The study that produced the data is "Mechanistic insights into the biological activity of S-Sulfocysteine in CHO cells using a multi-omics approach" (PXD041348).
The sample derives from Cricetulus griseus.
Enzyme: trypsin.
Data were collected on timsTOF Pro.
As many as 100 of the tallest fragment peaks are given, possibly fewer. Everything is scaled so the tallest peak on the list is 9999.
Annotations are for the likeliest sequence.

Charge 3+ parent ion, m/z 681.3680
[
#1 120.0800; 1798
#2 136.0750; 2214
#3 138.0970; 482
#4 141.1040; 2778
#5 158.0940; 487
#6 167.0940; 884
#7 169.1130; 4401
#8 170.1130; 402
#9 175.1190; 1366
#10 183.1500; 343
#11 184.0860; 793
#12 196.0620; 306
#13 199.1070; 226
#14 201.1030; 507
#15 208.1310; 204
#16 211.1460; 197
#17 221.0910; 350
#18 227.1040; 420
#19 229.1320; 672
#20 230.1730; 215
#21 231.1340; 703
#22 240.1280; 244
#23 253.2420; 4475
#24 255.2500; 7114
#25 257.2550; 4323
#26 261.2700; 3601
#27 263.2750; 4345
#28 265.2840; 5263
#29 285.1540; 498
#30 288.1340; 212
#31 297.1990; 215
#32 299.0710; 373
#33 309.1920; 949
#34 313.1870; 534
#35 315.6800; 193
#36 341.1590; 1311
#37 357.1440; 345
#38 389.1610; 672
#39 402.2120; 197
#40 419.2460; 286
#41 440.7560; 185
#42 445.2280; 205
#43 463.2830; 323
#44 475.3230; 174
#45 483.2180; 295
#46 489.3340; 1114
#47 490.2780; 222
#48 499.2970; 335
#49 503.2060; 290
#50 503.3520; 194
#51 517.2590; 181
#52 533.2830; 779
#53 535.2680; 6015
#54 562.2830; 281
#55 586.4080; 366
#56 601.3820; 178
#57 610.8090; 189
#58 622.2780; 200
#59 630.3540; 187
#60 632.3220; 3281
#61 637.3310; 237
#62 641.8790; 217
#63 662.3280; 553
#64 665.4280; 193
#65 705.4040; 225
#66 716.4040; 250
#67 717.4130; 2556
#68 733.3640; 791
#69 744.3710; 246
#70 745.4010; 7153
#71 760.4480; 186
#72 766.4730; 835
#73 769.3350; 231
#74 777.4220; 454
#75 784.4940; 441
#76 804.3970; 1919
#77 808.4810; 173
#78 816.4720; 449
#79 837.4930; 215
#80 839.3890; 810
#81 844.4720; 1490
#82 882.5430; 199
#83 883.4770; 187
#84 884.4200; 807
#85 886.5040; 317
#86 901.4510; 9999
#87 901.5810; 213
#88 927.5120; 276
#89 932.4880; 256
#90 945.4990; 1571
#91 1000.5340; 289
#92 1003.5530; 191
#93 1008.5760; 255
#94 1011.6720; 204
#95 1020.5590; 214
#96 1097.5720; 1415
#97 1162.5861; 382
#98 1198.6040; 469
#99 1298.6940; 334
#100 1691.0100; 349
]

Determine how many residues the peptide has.
Peptide length = 16 residues.

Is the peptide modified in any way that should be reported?
Yes, the peptide bears a TMTpro tag on the N-terminus.

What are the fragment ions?
175.1190 y(1) | 419.2460 y(3) | 533.2830 y(4) | 662.3280 y(5) | 733.3640 y(6) | 804.3970 y(7) | 901.4510 y(8) | 1097.5720 y(10) | 535.2680 b(2) | 632.3220 b(3) | 745.4010 b(4) | 844.4720 b(5) | 158.0940 y(1)-NH3 | 402.2120 y(3)-NH3 | 884.4200 y(8)-NH3 | 517.2590 b(2)-H2O | 927.5120 b(6)-H2O | 717.4130 a(4) | 483.2180 internal-PAAEN | 120.0800 immonium F

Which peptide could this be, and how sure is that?
(+304.21)-DDPLVTPVPAAENPFR
ID confidence: 0.99
Other contenders: n/a

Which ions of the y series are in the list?
y1, y3, y4, y5, y6, y7, y8 and y10.

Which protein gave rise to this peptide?
Guanine nucleotide-binding protein subunit gamma (LOC113837383, A0A061HTB7), residues 46 to 61.